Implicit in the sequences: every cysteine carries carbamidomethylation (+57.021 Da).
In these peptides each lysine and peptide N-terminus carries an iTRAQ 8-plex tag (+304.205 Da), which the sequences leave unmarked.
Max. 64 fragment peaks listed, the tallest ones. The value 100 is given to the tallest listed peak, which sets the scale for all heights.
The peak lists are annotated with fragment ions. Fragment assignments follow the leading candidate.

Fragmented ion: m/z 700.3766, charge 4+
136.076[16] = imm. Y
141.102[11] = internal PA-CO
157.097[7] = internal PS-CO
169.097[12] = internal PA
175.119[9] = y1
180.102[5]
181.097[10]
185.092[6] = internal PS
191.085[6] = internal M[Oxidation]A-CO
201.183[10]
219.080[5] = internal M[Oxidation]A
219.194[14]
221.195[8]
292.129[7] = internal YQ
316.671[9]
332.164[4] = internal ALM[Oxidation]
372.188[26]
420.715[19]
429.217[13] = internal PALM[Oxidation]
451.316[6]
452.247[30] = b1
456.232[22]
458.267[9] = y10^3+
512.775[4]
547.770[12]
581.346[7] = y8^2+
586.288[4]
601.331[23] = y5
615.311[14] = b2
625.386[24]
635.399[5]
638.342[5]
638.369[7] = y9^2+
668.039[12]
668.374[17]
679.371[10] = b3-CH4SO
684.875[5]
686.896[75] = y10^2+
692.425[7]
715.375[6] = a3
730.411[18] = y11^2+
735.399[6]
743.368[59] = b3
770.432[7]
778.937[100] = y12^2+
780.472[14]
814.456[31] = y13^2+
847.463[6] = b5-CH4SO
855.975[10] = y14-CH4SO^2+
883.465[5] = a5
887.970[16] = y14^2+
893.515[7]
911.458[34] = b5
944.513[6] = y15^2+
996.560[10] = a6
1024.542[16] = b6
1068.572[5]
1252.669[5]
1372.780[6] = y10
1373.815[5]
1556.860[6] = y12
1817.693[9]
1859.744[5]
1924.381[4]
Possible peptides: {"M[Oxidation]YQPALM[Oxidation]APSPNAGKPTVER": "almost certain, 99%"}
PTMs: oxidation on M1 and oxidation on M7
Mass error: +2.0 ppm
Intensity explained: 67%
Cleavages seen: 13 of 19
Observed mass: 2797.477 Da

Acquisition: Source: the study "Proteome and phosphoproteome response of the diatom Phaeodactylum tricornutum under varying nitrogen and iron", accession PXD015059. Organism of origin: Phaeodactylum tricornutum. Experimental condition: material: cells; fraction: fraction 1. Instrument used: LTQ Orbitrap Velos.